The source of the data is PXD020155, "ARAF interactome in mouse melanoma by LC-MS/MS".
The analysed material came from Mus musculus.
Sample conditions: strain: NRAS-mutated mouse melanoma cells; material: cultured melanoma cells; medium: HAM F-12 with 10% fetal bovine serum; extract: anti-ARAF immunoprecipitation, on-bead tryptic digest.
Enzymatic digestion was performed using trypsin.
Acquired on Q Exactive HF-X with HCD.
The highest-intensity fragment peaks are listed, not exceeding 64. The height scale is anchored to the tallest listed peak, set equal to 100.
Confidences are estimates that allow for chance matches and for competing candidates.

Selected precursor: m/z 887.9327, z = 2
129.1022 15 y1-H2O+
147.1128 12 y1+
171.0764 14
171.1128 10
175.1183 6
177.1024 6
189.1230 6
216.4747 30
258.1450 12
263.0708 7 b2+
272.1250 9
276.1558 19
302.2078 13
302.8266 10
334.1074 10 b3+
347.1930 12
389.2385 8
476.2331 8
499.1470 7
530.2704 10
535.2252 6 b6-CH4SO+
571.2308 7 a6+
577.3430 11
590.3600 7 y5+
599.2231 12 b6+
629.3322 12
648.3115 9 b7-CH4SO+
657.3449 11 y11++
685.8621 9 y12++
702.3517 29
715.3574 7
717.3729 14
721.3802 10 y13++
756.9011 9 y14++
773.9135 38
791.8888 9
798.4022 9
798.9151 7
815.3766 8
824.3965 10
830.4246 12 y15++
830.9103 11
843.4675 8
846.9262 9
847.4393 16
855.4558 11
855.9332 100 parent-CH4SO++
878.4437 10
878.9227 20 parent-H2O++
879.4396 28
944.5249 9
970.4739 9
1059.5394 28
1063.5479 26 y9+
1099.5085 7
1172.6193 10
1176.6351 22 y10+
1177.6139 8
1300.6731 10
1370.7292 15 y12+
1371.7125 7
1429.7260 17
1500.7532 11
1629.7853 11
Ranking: {"DM[Oxidation]AAGHLSEAWSRVTK": "confident"}
Elemental formula: C75H119N23O25S | Calculated monoisotopic mass: 1773.8468 Da | Precursor mass error: +2.3 ppm | Matched intensity: 37% | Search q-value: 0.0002 | Taxon: Mus musculus | Measured neutral mass: 1773.851 Da
Another precursor seems to contribute: RSTQGVTLTDLQEAEK (2+), giving y2+ 276.1558; y3+ 347.1930; y4+ 476.2331; b5+ 530.2704; b6+ 629.3322; y6+ 717.3729; b8+ 843.4675; b10+ 1059.5394; b11+ 1172.6193; b13+ 1429.7260